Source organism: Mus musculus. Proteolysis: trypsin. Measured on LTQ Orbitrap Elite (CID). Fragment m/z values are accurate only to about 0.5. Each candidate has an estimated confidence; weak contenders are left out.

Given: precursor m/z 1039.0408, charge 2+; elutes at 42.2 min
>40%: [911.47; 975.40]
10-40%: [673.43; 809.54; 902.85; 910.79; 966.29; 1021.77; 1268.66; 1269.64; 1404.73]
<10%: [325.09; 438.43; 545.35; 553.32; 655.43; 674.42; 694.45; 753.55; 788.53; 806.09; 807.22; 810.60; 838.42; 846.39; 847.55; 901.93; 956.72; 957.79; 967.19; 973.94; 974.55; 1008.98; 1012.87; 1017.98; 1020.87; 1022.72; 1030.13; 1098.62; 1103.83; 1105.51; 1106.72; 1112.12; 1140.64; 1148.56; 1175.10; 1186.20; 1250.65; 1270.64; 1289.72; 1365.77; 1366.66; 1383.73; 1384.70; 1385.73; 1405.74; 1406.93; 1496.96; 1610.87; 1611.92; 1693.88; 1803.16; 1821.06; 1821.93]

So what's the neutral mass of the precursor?
By the relation M = (m/z − 1.00728) × 2, M is 2076.067 Da.

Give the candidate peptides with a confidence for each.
{"KKPLNIDYMGEDQLREK": "very strong"}

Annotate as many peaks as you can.
545.35 is y4; 673.43 is y5; 788.53 is y6; 974.55 is y8; 1105.51 is y9; 1268.66 is y10; 1383.73 is y11; 1610.87 is y13; 806.09 is y13 2+; 1821.06 is y15; 910.79 is y15 2+; 975.40 is y16 2+; 694.45 is b6; 809.54 is b7; 1103.83 is b9; 1289.72 is b11; 1404.73 is b12; 655.43 is y5-H2O; 1250.65 is y10-H2O; 1365.77 is y11-H2O; 966.29 is b16 2+ or y16-H2O 2+; 1030.13 is precursor-H2O 2+; 674.42 is y5 13C; 810.60 is b7 13C; 1269.64 is y10 13C; 1384.70 is y11 13C; 1405.74 is b12 13C; 1611.92 is y13 13C; 1821.93 is y15 13C

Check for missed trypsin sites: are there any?
Yes: after K1 and R15 (2 in all).

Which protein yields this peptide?
Troponin T, slow skeletal muscle (Tnnt1, O88346), residues 190 to 206.